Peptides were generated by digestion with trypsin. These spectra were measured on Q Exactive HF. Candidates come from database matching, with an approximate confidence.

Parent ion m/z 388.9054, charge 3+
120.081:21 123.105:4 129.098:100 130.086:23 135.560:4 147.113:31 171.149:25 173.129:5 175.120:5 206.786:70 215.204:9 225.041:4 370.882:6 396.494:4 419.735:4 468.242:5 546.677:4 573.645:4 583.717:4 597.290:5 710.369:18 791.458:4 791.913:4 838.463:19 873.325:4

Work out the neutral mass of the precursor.
The expression (m/z − 1.00728) × 3 evaluates to 1163.694 Da.

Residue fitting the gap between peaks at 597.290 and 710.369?
The gap is 113.079, which matches leucine or isoleucine (L/I), residue mass 113.084.

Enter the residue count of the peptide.
It has 10 residues.

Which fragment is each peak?
147.113  y(1) +K
468.242  y(4) +SSF
597.290  y(5) +E
710.369  y(6) +L
838.463  y(7) +K
419.735  y(7)²⁺
130.086  y(1)-NH3
171.149  a(2)
120.081  Imm-F

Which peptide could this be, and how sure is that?
VVKKLESSFK (0.99)

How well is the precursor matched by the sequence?
The expected m/z is 388.9044, making the error +2.5 ppm.

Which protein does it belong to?
DNA-directed RNA polymerase subunit Rpo1C (rpo1C, Q8U0M5), residues 180 to 189.

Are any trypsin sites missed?
The number of missed sites is 2: after K3 and K4.

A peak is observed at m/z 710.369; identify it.
What appears at m/z 710.369 is y(6), namely the last 6 residues (LESSFK), charge 1+.